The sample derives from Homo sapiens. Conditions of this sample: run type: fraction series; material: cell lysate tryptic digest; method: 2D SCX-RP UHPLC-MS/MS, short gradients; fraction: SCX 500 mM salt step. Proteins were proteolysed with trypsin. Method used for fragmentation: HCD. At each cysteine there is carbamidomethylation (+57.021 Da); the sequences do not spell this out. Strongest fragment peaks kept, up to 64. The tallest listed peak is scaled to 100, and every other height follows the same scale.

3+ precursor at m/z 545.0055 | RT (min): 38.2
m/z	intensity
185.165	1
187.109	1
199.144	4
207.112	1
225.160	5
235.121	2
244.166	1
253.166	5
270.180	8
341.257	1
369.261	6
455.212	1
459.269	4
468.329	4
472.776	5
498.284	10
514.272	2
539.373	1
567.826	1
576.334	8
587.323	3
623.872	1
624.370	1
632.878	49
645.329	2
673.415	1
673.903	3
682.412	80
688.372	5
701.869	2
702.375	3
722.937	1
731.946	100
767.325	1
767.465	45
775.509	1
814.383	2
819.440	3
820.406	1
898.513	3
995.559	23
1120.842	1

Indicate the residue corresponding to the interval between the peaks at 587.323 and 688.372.
Measured gap 101.049 versus residue mass 101.048: a match to threonine (T).

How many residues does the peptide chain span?
15 residues.

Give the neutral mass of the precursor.
It comes to 1631.995 Da, via (m/z − 1.00728) × 3.

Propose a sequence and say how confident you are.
{"VAVVIRPPLTQGNLR": "secure"}

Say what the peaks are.
731.95  y13++
682.41  y12++
632.88  y11++
767.47  y14++
995.56  y9
498.28  y9++
270.18  b3
576.33  y10++
369.26  int VIR
688.37  y6
468.33  int VVIR
199.14  int VV
459.27  y4
587.32  y5
898.51  y8
673.90  y12-NH3++
567.83  y10-NH3++
624.37  y11-NH3++
673.42  y12-H2O++
722.94  y13-H2O++
623.87  y11-H2O++

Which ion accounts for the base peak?
The peak at m/z 731.946 is assigned to y13++, which represents the last 13 residues (VVIRPPLTQGNLR), charge 2+.

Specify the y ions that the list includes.
y4, y5, y6, y8, y9, y10, y11, y12, y13 and y14.

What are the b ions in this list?
b3.

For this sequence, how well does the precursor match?
With a calculated m/z of 545.0018, the error comes to +6.8 ppm.